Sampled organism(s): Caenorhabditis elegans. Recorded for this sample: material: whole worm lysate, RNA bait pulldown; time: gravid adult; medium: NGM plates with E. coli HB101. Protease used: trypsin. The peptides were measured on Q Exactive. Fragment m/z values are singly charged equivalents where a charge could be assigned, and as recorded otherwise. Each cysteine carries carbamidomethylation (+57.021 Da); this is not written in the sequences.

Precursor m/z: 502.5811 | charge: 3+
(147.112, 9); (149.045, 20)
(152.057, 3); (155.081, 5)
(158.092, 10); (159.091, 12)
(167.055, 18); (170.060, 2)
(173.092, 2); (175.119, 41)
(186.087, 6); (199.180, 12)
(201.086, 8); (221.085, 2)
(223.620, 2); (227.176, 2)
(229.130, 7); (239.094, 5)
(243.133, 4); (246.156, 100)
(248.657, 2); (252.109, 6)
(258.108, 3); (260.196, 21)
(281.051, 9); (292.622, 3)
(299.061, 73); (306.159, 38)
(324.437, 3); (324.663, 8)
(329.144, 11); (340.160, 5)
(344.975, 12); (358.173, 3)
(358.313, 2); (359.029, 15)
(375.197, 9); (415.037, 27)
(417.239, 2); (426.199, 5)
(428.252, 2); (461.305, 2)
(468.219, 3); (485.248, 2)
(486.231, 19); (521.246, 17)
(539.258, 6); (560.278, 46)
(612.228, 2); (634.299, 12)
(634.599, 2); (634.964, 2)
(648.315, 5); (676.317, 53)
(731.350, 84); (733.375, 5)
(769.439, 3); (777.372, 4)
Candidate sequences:
#1 NHSSIHVPGVGDMR [0.99]
Mods: none
Monoisotopic mass: 1504.7205 Da
Matched intensity: 36%
Backbone bonds with an ion: 7 of 13
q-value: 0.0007
Protein's organism: Caenorhabditis elegans
Ion assignments: 158.092: y1-17, 175.119: y1, 252.109: b2, 306.159: y2, 329.144: internal GVGD, 426.199: internal PGVGD, 521.246: b5-18, 539.258: b5, 634.299: y6, 676.317: b6, 731.350: y7